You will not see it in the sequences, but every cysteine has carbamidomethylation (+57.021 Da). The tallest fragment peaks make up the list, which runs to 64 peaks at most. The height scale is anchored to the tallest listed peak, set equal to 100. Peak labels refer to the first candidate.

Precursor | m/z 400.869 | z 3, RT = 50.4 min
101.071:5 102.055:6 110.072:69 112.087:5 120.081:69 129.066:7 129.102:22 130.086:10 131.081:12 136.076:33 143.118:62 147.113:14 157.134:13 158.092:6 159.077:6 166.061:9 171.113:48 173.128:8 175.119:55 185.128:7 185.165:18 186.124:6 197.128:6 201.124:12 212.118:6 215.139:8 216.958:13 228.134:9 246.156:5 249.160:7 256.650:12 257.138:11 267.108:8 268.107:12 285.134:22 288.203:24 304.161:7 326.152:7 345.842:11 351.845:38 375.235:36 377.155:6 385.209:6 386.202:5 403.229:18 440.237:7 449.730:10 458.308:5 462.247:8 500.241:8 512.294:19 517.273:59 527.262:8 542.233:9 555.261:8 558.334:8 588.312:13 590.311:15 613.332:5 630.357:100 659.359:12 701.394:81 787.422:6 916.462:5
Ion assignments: 175.119 y1, 288.203 y2, 375.235 y3, 512.294 y4, 256.650 y4^2, 659.359 y5, 787.422 y6, 916.462 y7, 527.262 y8^2, 351.845 y8^3, 285.134 b2, 542.233 b4, 158.092 y1-17, 385.209 y6-18^2, 449.730 y7-18^2, 257.138 a2, 101.071 immonium Q, 102.055 immonium E, 110.072 immonium H, 112.087 immonium R-17, 120.081 immonium F
First choice: FHEQFHSLR
Confidence in the match: 99%
Modifications: none; Monoisotopic mass: 1199.5836 Da; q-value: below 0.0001; Organism: Homo sapiens; Precursor neutral mass: 1199.585 Da; Stretches of unproven order: none

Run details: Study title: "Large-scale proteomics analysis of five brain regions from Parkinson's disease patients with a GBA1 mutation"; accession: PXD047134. Sample organism: Homo sapiens. Protein digestion was performed with trypsin. For these measurements the instrument was Q Exactive HF and fragmentation was done by HCD.